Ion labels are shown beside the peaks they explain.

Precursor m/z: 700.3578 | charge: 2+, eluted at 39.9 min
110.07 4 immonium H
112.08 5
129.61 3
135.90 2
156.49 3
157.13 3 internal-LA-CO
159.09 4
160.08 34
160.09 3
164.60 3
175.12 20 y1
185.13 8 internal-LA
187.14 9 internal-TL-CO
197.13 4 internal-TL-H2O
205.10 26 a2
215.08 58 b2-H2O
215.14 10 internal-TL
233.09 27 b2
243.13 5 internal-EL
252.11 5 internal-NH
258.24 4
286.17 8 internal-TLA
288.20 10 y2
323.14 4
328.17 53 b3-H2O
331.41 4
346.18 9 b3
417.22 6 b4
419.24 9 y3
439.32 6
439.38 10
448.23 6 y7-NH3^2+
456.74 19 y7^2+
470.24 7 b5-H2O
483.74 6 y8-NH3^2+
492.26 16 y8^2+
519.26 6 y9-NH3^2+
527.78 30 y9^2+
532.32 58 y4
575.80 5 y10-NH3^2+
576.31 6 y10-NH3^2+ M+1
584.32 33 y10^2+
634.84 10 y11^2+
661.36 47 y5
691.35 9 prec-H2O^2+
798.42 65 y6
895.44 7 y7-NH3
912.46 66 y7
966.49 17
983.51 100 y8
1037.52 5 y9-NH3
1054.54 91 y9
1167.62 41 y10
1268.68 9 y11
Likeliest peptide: MTLAANHELMLR
Posterior probability: 99%
PTMs: none | Mass error: -7.2 ppm | Source protein: Coiled-coil domain-containing protein 89 (CCDC89, Q8N998) | Residues: 127-138 | Protein's organism: Homo sapiens | Observed mass: 1398.701 Da

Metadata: This sample is of Homo sapiens origin. The peptide ions were fragmented by HCD.